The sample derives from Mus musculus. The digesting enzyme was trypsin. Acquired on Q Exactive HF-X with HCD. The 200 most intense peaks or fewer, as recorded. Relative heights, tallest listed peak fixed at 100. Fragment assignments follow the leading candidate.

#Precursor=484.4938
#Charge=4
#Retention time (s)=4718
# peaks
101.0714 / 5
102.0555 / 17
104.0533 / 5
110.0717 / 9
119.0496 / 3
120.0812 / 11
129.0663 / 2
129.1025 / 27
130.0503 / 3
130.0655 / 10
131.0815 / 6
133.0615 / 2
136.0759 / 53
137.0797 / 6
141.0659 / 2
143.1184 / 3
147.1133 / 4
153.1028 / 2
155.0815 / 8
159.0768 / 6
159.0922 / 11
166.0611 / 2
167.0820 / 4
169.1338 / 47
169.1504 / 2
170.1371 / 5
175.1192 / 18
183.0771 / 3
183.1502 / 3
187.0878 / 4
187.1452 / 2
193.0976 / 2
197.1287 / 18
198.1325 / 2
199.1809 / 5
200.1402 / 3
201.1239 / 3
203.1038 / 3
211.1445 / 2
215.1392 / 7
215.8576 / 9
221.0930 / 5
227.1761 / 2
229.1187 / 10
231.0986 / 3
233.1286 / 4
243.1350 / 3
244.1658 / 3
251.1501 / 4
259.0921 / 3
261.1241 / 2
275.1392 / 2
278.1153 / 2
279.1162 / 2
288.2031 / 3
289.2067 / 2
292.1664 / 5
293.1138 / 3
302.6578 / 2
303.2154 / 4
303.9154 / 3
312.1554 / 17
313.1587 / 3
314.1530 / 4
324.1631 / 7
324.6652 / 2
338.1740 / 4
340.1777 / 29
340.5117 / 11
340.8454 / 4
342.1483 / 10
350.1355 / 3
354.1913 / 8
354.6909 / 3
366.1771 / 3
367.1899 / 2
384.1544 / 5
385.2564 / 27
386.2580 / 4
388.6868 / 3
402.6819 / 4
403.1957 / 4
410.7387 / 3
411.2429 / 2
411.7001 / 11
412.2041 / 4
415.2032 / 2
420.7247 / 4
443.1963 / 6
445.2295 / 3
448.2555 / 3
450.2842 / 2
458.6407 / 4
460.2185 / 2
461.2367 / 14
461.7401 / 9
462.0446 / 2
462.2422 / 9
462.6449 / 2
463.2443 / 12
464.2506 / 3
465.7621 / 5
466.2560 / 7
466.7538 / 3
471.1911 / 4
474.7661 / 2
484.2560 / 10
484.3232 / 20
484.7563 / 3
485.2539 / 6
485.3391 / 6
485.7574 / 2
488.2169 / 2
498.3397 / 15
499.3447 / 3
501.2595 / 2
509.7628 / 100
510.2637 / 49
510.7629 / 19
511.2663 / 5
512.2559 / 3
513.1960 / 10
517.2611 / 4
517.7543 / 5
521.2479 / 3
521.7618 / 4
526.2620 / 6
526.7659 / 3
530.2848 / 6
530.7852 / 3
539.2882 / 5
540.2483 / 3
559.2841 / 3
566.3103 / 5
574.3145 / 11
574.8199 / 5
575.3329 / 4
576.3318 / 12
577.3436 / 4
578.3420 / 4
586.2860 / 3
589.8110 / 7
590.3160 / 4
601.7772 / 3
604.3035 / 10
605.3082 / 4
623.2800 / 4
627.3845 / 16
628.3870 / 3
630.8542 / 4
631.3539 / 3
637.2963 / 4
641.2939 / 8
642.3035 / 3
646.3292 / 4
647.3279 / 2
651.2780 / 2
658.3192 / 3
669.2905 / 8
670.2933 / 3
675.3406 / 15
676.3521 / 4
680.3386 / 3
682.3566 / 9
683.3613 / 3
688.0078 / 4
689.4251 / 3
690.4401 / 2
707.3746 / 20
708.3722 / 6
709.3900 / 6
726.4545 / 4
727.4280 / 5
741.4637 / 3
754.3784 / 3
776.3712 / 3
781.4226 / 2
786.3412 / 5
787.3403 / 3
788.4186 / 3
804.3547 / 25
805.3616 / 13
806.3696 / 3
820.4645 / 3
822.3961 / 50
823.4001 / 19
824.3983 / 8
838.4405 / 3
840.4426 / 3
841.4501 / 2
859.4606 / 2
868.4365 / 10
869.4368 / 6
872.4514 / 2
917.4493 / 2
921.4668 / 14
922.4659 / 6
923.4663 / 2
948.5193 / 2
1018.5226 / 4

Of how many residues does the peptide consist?
A total of 15 residues.

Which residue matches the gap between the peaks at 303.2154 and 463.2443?
A gap of 160.0289 fits cysteine (C) with carbamidomethylation, residue mass 160.0306.

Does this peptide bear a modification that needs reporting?
Yes - carbamidomethylation on C13.

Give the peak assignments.
y1 175.1192; y2 303.2154; y3 463.2443; y4 576.3318; y5 707.3746; y5^2 354.1913; y6 822.3961; y6^2 411.7001; y7 921.4668; y7^2 461.2367; y8 1018.5226; y8^2 509.7628; y8^3 340.1777; y9^2 566.3103; b2 292.1664; b4 512.2559; b6 804.3547; b6^2 402.6819; b7 917.4493; y6-NH3^2 403.1957; y8-NH3^2 501.2595; b2-NH3 275.1392; b6-H2O 786.3412; a4 484.2560; int(PV-CO) 169.1338; int(IP-CO) 183.1502; int(YG-CO) 193.0976; int(PV) 197.1287; int(IP) 211.1445; int(EI-CO) 215.1392; int(YG) 221.0930; int(EI) 243.1350; int(YE) 293.1138; int(PVD) 312.1554; int(GYE) 350.1355; int(YGY) 384.1544; int(PVDM) 443.1963; int(YGYE) 513.1960; imm. E 102.0555; imm. M 104.0533; imm. Y 136.0759; imm. Y isotope 137.0797; int(PV-CO) isotope 170.1371; int(PV) isotope 198.1325; int(PVD) isotope 313.1587; y8^3 isotope 340.5117; y8^3 2nd isotope 340.8454; y5^2 isotope 354.6909; y6^2 isotope 412.2041; y7^2 isotope 461.7401; y7^2 2nd isotope 462.2422; y3 isotope 464.2506; y8^2 isotope 510.2637; y8^2 2nd isotope 510.7629; y8^2 3rd isotope 511.2663; y5 isotope 708.3722; b6-H2O isotope 787.3403; b6 isotope 805.3616; b6 2nd isotope 806.3696; y6 isotope 823.4001; y6 2nd isotope 824.3983; y7 isotope 922.4659; y7 2nd isotope 923.4663

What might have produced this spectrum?
  YKYGYEIPVDMLC[+57.0215]KR (0.98)

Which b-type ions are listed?
b2, b4, b6 and b7.

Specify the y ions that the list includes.
y1, y2, y3, y4, y5, y6, y7, y8 and y9.

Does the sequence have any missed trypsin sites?
After K2 and K14; 2 in total.